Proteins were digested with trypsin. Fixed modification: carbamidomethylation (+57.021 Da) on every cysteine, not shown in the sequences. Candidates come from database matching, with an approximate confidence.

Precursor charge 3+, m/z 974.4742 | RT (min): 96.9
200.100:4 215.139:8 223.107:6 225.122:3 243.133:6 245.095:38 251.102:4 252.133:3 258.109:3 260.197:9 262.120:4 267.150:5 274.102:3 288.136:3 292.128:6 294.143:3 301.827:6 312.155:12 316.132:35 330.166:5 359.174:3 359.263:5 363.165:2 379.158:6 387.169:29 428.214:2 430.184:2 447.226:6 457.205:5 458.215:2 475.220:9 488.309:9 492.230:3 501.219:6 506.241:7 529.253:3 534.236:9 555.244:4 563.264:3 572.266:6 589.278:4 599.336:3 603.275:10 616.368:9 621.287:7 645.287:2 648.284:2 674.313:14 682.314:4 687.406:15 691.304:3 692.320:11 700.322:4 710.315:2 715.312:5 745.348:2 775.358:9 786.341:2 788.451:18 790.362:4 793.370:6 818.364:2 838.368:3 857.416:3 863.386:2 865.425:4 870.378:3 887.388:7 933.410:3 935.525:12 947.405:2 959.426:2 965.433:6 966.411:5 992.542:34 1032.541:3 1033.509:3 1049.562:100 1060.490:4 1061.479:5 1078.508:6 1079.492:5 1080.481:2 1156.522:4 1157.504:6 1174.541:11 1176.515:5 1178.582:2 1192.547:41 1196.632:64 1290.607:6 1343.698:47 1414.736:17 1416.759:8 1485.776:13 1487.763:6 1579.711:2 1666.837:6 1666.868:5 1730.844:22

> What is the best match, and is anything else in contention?
1. ELSYQATGDLNPM[Oxidation]AAFFGGFTAQEVLK (confident, 99%)

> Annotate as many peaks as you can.
a2 = 215.139 | internal-SY-CO = 223.107 | b2-H2O = 225.122 | b2 = 243.133 | internal-PM[Oxidation] = 245.095 | internal-SY = 251.102 | internal-QE = 258.109 | y2 = 260.197 | internal-FGG = 262.120 | internal-TGD = 274.102 | internal-YQ = 292.128 | b3-H2O = 312.155 | internal-PM[Oxidation]A = 316.132 | b3 = 330.166 | y3 = 359.263 | internal-YQA = 363.165 | internal-SYQ = 379.158 | internal-PM[Oxidation]AA = 387.169 | internal-AQEV = 428.214 | b4-H2O = 475.220 | y4 = 488.309 | internal-PM[Oxidation]AAF = 534.236 | y5-NH3 = 599.336 | b5-H2O = 603.275 | y5 = 616.368 | b5 = 621.287 | b6-H2O = 674.313 | y6 = 687.406 | b6 = 692.320 | b7-H2O = 775.358 | y7 = 788.451 | b7 = 793.370 | y16²⁺ = 865.425 | y8 = 935.525 | b9-H2O = 947.405 | y9 = 992.542 | y10-NH3 = 1032.541 | y10 = 1049.562 | b10-H2O = 1060.490 | b10-NH3 = 1061.479 | b10 = 1078.508 | b11-H2O = 1174.541 | b11 = 1192.547 | y11 = 1196.632 | y12 = 1343.698 | y13 = 1414.736 | y14 = 1485.776

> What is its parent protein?
Ubiquitin-activating enzyme E1 1 (SMACR_01774, A0A8S9A3E3), residues 361 to 387.

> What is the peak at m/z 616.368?
The peak at m/z 616.368 is y5: the last 5 residues (QEVLK), charge 1+.

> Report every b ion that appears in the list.
b2, b3, b5, b6, b7, b10 and b11.

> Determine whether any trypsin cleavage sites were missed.
No, none.